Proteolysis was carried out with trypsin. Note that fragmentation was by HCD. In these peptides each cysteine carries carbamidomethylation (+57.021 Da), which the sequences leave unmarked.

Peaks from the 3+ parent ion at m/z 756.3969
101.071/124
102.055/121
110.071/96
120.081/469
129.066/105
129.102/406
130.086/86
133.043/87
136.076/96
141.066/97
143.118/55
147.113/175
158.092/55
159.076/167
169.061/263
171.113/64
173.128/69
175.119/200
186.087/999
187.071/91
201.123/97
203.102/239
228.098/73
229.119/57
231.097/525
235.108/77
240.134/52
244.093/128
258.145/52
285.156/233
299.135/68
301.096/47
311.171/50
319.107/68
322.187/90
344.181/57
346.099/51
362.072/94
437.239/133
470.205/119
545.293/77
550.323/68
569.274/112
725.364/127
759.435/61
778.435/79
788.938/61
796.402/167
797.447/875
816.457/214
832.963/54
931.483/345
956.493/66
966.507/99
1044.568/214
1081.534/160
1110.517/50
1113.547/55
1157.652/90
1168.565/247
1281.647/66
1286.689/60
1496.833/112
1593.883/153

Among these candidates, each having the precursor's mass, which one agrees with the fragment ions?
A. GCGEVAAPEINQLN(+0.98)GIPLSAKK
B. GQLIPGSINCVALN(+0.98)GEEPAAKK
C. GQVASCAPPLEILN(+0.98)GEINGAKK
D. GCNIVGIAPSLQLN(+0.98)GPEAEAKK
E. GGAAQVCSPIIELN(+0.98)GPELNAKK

Option C: GQVASCAPPLEILN(+0.98)GEINGAKK.

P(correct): 99%
Fragment annotation: 147.113 = y1+, 759.435 = y7+, 816.457 = y8+, 931.483 = y9+, 1044.568 = y10+, 1157.652 = y11+, 1286.689 = y12+, 1496.833 = y14+, 1593.883 = y15+, 797.447 = y15++, 832.963 = y16++, 956.493 = y18++, 186.087 = b2+, 285.156 = b3+, 1110.517 = b11+, 129.102 = y1-H2O+, 130.086 = y1-NH3+, 788.938 = y15-NH3++, 169.061 = b2-NH3+, 158.092 = a2+, 129.066 = internal-GA, 141.066 = internal-AS-H2O, 143.118 = internal-VA-CO, 159.076 = internal-AS, 171.113 = internal-VA, 187.071 = internal-GE, 201.123 = internal-LN(+0.98)-CO, 229.119 = internal-LN(+0.98), 240.134 = internal-VAS-H2O, 258.145 = internal-VAS, 301.096 = internal-ASC-H2O, 319.107 = internal-ASC, 437.239 = internal-PPLE, 550.323 = internal-PPLEI, 101.071 = Q immonium, 102.055 = E immonium, 133.043 = C(cam) immonium